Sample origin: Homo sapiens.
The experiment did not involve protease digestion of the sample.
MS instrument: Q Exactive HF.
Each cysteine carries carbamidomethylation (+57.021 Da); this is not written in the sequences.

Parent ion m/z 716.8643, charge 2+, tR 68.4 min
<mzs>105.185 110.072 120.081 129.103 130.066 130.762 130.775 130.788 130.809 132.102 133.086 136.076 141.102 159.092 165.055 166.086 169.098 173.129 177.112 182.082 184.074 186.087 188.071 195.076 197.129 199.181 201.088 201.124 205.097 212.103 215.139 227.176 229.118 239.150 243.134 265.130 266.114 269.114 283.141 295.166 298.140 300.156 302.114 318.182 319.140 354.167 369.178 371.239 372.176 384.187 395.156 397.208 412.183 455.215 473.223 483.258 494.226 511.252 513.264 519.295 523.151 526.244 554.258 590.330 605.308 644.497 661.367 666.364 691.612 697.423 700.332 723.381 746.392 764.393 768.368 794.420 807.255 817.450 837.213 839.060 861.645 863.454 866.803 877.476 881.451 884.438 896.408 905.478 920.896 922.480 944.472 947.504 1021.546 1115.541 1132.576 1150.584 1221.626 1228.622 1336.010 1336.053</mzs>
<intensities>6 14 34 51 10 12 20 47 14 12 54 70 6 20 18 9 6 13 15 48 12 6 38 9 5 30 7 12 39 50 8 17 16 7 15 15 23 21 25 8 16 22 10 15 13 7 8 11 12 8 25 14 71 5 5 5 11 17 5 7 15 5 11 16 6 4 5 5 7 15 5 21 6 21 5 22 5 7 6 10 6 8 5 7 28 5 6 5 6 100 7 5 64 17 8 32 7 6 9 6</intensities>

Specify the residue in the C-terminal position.
Tryptophan, symbol W.

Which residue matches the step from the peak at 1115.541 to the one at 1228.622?
That is a gap of 113.081, so it matches leucine or isoleucine (L/I) (residue mass 113.084).

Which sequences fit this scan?
NPAEVGAAGKGYLW [99%]

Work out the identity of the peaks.
- y1, 205.10
- y2, 318.18
- y5, 666.36
- y6, 723.38
- y7, 794.42
- y9, 922.48
- y10, 1021.55
- y11, 1150.58
- y12, 1221.63
- b2, 212.10
- b3, 283.14
- b4, 412.18
- b5, 511.25
- b12, 1115.54
- b13, 1228.62
- y11-H2O, 1132.58
- b2-NH3, 195.08
- b3-H2O, 265.13
- b3-NH3, 266.11
- b4-NH3, 395.16
- b5-NH3, 494.23
- a4, 384.19
- a5, 483.26
- int. PA-CO, 141.10
- int. PA, 169.10
- int. AE, 201.09
- int. EV-CO, 201.12
- int. EV, 229.12
- int. PAE, 298.14
- int. AEV, 300.16
- int. PAEV, 397.21
- imm. Y, 136.08
- imm. W, 159.09

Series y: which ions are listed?
y1, y2, y5, y6, y7, y9, y10, y11 and y12.